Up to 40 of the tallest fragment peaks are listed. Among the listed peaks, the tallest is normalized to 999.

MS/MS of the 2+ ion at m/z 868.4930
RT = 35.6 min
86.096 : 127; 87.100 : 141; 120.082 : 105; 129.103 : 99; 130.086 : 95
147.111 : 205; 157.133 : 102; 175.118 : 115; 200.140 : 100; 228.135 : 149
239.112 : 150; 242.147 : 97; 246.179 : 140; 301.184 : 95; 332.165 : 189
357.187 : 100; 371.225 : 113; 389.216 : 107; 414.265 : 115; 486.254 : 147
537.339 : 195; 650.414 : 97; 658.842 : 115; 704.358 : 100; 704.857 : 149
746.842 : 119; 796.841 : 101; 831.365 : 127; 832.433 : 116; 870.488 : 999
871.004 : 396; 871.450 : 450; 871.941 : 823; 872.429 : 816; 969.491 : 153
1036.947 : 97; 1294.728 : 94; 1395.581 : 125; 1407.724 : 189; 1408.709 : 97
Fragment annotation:
y1 147.111
y2 246.179
y7 832.433
y8 969.491
y11 1294.728
b3 242.147
y1-NH3 130.086
b6-H2O 537.339
b7-H2O 650.414
a2 157.133
imm. L/I 86.096
Peptide call: LAGTVLLVHETLDQVK
Est. probability: 0.90
Mods: none
Chemical formula: C78H134N20O24
Protein: DUF1329 domain-containing protein (PP_0766, Q88PT2)
Protein positions: 235-250
Measured neutral mass: 1734.971 Da
Residues whose order the peaks leave open: L1-G3, T4-V5, L6-V8, E10-Q14

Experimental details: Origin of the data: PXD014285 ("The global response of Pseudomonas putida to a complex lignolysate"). The sample under study is from Pseudomonas putida KT2440. Sample details: strain: KT2440; material: cell pellet; time: 10 hours. Proteins were cut into peptides with trypsin. Spectra from 6550 iFunnel Q-TOF LC/MS.